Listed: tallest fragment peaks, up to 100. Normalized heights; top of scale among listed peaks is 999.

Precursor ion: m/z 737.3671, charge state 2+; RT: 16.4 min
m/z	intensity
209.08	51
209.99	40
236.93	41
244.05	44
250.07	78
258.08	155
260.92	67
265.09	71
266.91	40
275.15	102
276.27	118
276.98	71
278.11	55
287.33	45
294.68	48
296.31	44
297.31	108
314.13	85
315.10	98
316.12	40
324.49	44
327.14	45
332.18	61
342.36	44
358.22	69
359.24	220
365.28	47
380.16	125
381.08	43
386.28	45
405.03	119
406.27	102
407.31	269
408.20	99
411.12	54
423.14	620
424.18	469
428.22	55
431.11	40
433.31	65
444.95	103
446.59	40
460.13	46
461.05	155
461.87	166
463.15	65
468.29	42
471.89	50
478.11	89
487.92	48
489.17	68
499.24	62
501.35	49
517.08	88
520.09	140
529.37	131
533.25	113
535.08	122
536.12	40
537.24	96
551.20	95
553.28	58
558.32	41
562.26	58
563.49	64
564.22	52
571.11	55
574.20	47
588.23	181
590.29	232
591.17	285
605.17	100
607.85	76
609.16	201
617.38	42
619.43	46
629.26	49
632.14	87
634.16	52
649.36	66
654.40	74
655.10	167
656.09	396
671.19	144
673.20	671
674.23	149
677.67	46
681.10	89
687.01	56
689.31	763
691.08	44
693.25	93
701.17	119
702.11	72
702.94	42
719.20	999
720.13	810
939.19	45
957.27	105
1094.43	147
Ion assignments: 276.27 (y2 +EK), 537.24 (y4 +TC[+57.0215]), 957.27 (y8), 1094.43 (y9 +H), 681.10 (y11^2+ +EH), 380.16 (b3 +IEH), 517.08 (b4 +H), 588.23 (b5 +A), 258.08 (y2-H2O), 499.24 (b4-H2O), 489.17 (a4), 520.09 (y4-NH3 or b9^2+), 381.08 (b3 13C)
Leading candidate: IEHHAVLHTC[+57.0215]EK
Probability: 90%
Theoretical neutral mass: 1472.7194 Da
Explained intensity: 11%
Bonds covered: 6 of 11
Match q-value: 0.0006
Species: Bacillus subtilis

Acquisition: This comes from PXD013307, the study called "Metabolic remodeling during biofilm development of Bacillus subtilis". The sample was taken from Bacillus subtilis subsp. subtilis NCIB 3610 = ATCC 6051 = DSM 10. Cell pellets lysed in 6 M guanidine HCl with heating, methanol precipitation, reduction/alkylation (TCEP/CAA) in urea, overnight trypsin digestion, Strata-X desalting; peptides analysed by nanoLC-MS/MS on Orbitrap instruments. The proteins had been digested by trypsin. Ion dissociation was performed by HCD. Fragment m/z values are accurate only to about 0.5.